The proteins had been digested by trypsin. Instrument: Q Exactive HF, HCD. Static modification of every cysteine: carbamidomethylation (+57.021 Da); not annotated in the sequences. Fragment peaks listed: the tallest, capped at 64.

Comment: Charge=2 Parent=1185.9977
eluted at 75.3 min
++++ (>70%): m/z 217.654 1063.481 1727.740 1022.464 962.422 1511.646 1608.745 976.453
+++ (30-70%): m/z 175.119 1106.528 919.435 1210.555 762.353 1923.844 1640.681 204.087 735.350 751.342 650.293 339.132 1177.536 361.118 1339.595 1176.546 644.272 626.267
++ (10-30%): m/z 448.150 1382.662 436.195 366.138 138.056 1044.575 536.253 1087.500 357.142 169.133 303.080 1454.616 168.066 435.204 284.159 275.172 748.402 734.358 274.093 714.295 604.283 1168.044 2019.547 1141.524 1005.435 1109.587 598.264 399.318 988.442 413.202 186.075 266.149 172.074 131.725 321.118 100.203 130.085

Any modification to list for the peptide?
No, none.

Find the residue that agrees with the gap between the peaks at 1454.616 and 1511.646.
Gap: 57.030 | Match: glycine (G) | Residue mass: 57.021

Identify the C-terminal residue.
Residue: lysine (K).

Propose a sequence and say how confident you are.
EACSPVSEGDEFSGPATNTCGAK (99%)

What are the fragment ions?
275.172 [y3], 435.204 [y4], 536.253 [y5], 650.293 [y6], 751.342 [y7], 919.435 [y9], 976.453 [y10], 1063.481 [y11], 1210.555 [y12], 1339.595 [y13], 1454.616 [y14], 1511.646 [y15], 1640.681 [y16], 1727.740 [y17], 1923.844 [y19], 962.422 [y19(2+)], 361.118 [b3], 448.150 [b4], 644.272 [b6], 130.085 [y1-NH3], 626.267 [b6-H2O], 266.149 [internal-SPV-H2O], 284.159 [internal-SPV], 413.202 [internal-PVSE]

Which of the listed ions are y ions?
y3, y4, y5, y6, y7, y9, y10, y11, y12, y13, y14, y15, y16, y17 and y19.

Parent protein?
Solute carrier family 7 member 14 (SLC7A14, Q8TBB6), residues 462 to 484.

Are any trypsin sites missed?
None were missed.

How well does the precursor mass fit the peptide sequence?
Referenced to the computed m/z of 1185.9943, the error is +2.9 ppm.